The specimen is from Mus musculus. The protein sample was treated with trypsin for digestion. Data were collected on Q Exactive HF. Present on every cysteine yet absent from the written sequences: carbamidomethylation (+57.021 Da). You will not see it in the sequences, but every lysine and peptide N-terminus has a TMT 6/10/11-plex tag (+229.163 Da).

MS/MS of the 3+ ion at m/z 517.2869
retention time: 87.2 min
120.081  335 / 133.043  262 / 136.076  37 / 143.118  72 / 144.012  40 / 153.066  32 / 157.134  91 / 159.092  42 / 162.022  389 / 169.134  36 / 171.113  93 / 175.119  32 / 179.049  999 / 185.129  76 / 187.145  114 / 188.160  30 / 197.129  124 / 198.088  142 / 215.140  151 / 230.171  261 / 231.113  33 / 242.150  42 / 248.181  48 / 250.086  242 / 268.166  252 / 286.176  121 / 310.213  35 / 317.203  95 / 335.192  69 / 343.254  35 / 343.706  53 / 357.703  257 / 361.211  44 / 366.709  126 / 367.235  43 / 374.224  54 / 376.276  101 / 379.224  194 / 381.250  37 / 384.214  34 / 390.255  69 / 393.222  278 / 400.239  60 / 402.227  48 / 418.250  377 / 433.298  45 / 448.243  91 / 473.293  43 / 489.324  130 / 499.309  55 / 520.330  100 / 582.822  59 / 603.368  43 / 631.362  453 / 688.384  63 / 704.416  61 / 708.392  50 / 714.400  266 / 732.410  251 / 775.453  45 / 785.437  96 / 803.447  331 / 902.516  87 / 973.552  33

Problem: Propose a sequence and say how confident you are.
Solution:
- STVNTAVALTLAC [99%]

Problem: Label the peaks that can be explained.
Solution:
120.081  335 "none" / 133.043  262 "imm C(cam)" / 136.076  37 "none" / 143.118  72 "int(AV-CO)" / 144.012  40 "none" / 153.066  32 "none" / 157.134  91 "int(AL-CO)" / 159.092  42 "none" / 162.022  389 "none" / 169.134  36 "none" / 171.113  93 "int(AV)" / 175.119  32 "none" / 179.049  999 "y1" / 185.129  76 "int(AL)" / 187.145  114 "int(LT-CO)" / 188.160  30 "none" / 197.129  124 "int(LT-H2O)" / 198.088  142 "none" / 215.140  151 "int(LT)" / 230.171  261 "cleaved tag" / 231.113  33 "none" / 242.150  42 "int(AVA)" / 248.181  48 "none" / 250.086  242 "y2" / 268.166  252 "int(ALT-H2O)" / 286.176  121 "int(ALT)" / 310.213  35 "none" / 317.203  95 "b1" / 335.192  69 "none" / 343.254  35 "none" / 343.706  53 "none" / 357.703  257 "none" / 361.211  44 "none" / 366.709  126 "none" / 367.235  43 "none" / 374.224  54 "none" / 376.276  101 "none" / 379.224  194 "none" / 381.250  37 "none" / 384.214  34 "none" / 390.255  69 "a2" / 393.222  278 "none" / 400.239  60 "b2-H2O" / 402.227  48 "none" / 418.250  377 "b2" / 433.298  45 "none" / 448.243  91 "none" / 473.293  43 "none" / 489.324  130 "a3" / 499.309  55 "b3-H2O" / 520.330  100 "none" / 582.822  59 "none" / 603.368  43 "a4" / 631.362  453 "b4" / 688.384  63 "none" / 704.416  61 "a5" / 708.392  50 "none" / 714.400  266 "b5-H2O" / 732.410  251 "b5" / 775.453  45 "a6" / 785.437  96 "b6-H2O" / 803.447  331 "b6" / 902.516  87 "b7" / 973.552  33 "b8"

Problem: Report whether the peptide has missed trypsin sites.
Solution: Zero missed sites.

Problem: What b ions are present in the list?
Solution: b1, b2, b4, b5, b6, b7 and b8.

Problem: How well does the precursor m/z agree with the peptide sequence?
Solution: The theoretical m/z is 517.2868, which gives an error of +0.3 ppm.